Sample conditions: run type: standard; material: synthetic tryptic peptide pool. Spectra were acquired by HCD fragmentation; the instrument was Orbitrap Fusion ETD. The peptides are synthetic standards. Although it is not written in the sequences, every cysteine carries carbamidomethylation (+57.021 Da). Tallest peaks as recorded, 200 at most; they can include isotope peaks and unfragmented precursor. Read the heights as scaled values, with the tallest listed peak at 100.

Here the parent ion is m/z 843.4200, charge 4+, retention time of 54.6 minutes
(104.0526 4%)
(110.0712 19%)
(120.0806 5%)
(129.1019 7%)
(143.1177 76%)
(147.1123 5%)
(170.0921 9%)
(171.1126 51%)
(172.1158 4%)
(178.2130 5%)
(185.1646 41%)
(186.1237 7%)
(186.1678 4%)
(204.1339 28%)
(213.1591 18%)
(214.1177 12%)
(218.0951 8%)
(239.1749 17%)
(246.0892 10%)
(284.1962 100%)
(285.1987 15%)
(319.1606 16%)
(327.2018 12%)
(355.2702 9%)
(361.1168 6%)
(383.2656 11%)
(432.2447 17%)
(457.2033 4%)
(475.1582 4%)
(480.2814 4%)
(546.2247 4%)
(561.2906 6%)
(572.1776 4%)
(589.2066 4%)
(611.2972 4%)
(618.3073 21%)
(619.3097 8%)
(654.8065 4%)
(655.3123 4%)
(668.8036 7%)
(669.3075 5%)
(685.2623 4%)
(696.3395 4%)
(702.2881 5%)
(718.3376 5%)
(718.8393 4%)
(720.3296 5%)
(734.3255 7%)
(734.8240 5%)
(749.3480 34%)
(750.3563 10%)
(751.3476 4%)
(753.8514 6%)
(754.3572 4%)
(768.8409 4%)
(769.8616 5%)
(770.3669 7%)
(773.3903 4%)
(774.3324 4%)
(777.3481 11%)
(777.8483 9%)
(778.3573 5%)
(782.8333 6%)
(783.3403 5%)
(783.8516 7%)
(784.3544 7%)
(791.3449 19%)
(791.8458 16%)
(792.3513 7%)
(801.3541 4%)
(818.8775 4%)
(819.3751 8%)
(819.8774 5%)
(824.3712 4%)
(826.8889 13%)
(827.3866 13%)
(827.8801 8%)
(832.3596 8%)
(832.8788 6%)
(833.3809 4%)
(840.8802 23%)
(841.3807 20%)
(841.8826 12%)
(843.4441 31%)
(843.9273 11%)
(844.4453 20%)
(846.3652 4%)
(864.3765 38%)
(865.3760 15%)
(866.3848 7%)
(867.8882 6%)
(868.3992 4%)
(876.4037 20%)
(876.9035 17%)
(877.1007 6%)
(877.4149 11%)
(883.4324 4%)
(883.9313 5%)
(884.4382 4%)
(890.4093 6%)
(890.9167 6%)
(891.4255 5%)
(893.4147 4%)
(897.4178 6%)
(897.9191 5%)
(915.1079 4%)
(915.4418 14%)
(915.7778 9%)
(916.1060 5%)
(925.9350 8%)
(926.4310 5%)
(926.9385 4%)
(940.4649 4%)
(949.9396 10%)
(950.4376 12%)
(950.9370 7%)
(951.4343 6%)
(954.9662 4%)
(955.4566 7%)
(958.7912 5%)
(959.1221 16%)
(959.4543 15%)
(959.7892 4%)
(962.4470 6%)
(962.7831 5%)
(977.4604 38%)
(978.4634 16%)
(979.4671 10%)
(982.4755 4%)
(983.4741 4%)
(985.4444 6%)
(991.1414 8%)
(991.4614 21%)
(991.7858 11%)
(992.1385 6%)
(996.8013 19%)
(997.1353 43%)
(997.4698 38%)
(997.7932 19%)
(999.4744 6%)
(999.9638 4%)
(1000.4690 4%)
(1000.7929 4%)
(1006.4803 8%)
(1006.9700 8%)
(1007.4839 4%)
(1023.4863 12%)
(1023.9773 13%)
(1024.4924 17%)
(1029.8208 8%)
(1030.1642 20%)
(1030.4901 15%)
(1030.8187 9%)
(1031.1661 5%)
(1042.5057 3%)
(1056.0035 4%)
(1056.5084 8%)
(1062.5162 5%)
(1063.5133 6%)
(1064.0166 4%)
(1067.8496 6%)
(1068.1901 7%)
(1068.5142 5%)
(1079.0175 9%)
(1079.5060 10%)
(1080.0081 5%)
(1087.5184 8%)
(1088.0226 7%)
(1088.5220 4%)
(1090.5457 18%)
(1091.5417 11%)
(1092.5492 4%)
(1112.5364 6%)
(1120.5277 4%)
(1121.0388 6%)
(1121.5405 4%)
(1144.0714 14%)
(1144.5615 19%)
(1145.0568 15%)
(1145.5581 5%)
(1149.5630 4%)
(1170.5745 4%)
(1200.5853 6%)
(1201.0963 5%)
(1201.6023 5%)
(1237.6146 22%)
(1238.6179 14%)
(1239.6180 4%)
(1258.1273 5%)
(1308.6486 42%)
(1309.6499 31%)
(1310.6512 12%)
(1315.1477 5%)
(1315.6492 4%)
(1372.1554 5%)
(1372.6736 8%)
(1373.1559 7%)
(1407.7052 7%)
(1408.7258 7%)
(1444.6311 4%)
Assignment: GILVNMDNNIIQHYSNHVAFLLDMGELDGK (0.99)
Mods: none; Molecular formula: C148H232N40O46S2; Mass error: +0.7 ppm; Matched intensity: 60%; Cleavages seen: 22 of 29; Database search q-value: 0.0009; Neutral mass: 3369.651 Da; Order not fixed by the main ion series: G1-I2, D7-I10, Y14-H17
Fragment assignments:
ion	m/z
imm. M	104.0526
imm. H	110.0712
imm. F	120.0806
y1-H2O	129.1019
a2	143.1177
y1	147.1123
b2	171.1126
b2 M+1	172.1158
int(LV-CO)	185.1646
y2-H2O	186.1237
int(LV-CO) M+1	186.1678
y2	204.1339
int(LV)	213.1591
int(VN)	214.1177
int(NM-CO)	218.0951
int(NM)	246.0892
b3	284.1962
b3 M+1	285.1987
y3	319.1606
int(LVN)	327.2018
a4	355.2702
int(NMD)	361.1168
b4	383.2656
y4	432.2447
int(DNNI)	457.2033
int(NMDN)	475.1582
b5-NH3	480.2814
y5	561.2906
y6	618.3073
y6 M+1	619.3097
b17+++	655.3123
y7	749.3480
y7 M+1	750.3563
y7 M+2	751.3476
y8-H2O	846.3652
y8	864.3765
y8 M+1	865.3760
y8 M+2	866.3848
y24+++	915.1079
y17++	954.9662
y17++ M+1	955.4566
y25+++	958.7912
y25+++ M+1	959.1221
y25+++ M+2	959.4543
y25+++ M+3	959.7892
y9	977.4604
y9 M+1	978.4634
y9 M+2	979.4671
b17++	982.4755
y26+++	996.8013
y26+++ M+1	997.1353
y26+++ M+2	997.4698
y26+++ M+3	997.7932
y18++	1023.4863
y18++ M+1	1023.9773
y18++ M+2	1024.4924
y27+++	1029.8208
y27+++ M+1	1030.1642
y27+++ M+2	1030.4901
y27+++ M+3	1030.8187
b28+++	1056.5084
y19++	1087.5184
y19++ M+1	1088.0226
y19++ M+2	1088.5220
y10	1090.5457
y10 M+1	1091.5417
y10 M+2	1092.5492
y20++	1144.0714
y20++ M+1	1144.5615
y20++ M+2	1145.0568
y20++ M+3	1145.5581
y11	1237.6146
y11 M+1	1238.6179
y11 M+2	1239.6180
y12	1308.6486
y12 M+1	1309.6499
y12 M+2	1310.6512
y24++	1372.1554
y24++ M+1	1372.6736
y24++ M+2	1373.1559
y13	1407.7052
y13 M+1	1408.7258